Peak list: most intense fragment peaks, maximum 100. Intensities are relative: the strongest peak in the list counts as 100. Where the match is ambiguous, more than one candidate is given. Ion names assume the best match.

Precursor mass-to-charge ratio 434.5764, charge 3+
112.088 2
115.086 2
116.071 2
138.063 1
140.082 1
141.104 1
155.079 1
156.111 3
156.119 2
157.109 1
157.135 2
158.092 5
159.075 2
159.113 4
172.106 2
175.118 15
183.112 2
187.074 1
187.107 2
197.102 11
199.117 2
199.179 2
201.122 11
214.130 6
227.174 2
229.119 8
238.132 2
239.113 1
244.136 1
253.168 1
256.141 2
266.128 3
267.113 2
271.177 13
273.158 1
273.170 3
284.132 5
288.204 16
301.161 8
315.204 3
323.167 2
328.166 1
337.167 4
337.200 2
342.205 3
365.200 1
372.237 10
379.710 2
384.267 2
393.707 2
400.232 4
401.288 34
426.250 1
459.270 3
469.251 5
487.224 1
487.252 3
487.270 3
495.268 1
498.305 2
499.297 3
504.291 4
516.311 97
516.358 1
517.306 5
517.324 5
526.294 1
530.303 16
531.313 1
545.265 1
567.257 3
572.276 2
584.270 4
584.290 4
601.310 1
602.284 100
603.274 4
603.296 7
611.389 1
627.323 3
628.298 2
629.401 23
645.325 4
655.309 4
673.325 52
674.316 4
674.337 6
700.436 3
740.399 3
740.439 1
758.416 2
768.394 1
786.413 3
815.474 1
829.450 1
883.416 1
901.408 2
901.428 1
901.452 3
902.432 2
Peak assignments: 175.118 (y1), 288.204 (y2), 401.288 (y3), 516.311 (y4), 629.401 (y5), 315.204 (y5++), 700.436 (y6), 815.474 (y7), 214.130 (b2), 301.161 (b3), 400.232 (b4), 487.270 (b5), 244.136 (b5++), 602.284 (b6), 673.325 (b7), 337.167 (b7++), 786.413 (b8), 393.707 (b8++), 901.428 (b9), 157.109 (y1-H2O), 158.092 (y1-NH3), 271.177 (y2-NH3), 384.267 (y3-NH3), 498.305 (y4-H2O), 499.297 (y4-NH3), 611.389 (y5-H2O), 342.205 (y6-NH3++), 197.102 (b2-NH3), 284.132 (b3-NH3), 469.251 (b5-H2O), 584.270 (b6-H2O), 655.309 (b7-H2O), 328.166 (b7-H2O++), 768.394 (b8-H2O), 883.416 (b9-H2O), 273.170 (a3), 372.237 (a4), 459.270 (a5), 758.416 (a8), 159.113 (internal-SV-CO), 187.107 (internal-SV), 199.179 (internal-IL-CO), 201.122 (internal-LD-CO), 227.174 (internal-IL), 229.119 (internal-LD), 112.088 (Imm-R-NH3)
Sequence: GRSVSDALDILR
Certainty: 99%
Molecular formula: C54H96N18O19; Monoisotopic mass: 1300.7099 Da; Mass error: -2.0 ppm; Share of listed intensity explained: 78%; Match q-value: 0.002; Source protein: Large ribosomal subunit protein uL22 (rplV, P9WHC1); Location: 36-47

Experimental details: The proteins were cleaved with trypsin. Analysis was carried out on TripleTOF 5600.